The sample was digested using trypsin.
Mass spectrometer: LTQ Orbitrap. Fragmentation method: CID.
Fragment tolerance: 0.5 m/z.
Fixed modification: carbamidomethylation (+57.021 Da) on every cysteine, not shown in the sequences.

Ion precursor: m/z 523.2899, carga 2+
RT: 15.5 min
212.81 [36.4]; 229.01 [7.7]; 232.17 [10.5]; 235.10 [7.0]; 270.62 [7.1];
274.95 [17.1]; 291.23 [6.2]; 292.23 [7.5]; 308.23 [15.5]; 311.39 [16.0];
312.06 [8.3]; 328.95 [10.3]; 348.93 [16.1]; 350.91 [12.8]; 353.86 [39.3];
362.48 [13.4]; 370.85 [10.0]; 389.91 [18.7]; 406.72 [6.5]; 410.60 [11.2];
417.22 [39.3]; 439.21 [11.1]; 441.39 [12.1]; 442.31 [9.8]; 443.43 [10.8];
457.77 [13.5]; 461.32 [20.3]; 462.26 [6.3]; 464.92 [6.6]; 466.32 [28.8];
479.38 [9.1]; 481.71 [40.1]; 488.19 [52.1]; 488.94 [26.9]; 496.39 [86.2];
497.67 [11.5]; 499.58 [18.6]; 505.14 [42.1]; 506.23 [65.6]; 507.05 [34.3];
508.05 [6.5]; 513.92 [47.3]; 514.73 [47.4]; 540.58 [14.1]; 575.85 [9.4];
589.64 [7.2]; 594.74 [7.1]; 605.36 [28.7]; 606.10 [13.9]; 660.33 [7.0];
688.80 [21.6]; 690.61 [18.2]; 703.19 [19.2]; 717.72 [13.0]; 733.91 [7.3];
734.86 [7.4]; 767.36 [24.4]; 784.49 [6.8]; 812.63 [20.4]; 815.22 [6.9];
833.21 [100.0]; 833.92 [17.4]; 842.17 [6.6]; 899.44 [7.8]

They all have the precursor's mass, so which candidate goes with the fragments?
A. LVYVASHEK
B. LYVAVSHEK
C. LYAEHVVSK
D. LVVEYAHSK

Option D: LVVEYAHSK. Matched b and y fragment ions: 5 for A, 2 for B, 4 for C and 13 for D.

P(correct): 0.99
Peak annotations:
212.81,b2 or y4-H2O 2+
312.06,b3
417.22,y7 2+
441.39,b4 or b8-H2O 2+
513.92,parent-H2O 2+
605.36,y5
815.22,y7-H2O
833.21,y7
899.44,b8